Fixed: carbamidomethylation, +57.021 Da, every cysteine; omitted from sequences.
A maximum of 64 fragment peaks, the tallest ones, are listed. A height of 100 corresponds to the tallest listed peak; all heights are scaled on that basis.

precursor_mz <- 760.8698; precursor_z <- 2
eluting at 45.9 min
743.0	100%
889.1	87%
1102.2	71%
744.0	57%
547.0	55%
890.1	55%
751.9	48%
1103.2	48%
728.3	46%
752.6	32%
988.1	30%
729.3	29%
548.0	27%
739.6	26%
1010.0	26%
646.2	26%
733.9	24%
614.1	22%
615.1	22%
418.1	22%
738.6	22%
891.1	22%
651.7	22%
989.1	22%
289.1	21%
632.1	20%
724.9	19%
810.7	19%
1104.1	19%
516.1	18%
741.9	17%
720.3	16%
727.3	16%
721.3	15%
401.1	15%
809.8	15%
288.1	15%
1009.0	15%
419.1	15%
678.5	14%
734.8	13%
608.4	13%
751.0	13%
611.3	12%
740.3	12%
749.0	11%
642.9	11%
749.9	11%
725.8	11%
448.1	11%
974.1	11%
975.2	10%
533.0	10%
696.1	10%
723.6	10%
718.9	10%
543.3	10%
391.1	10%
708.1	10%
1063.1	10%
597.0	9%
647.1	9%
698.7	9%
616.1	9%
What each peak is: 418.1 is y3; 547.0 is y4; 646.2 is y5; 889.1 is y7; 988.1 is y8; 1102.2 is y9; 651.7 is y11^2+; 533.0 is b5; 632.1 is b6; 974.1 is b9; 516.1 is b5-NH3; 614.1 is b6-H2O; 751.9 is parent-H2O^2+; 752.6 is parent-NH3^2+; 548.0 is y4 13C; 647.1 is y5 13C; 890.1 is y7 13C; 989.1 is y8 13C
Top candidate: FASINVENVEENR [confident]
Chemical formula: C64H101N19O24 | Explained intensity: 40% | Backbone bonds with an ion: 7 of 12 | Precursor neutral mass: 1519.725 Da

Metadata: enzyme=trypsin. Fragmented by CID. Fragment m/z values are accurate only to about 0.5.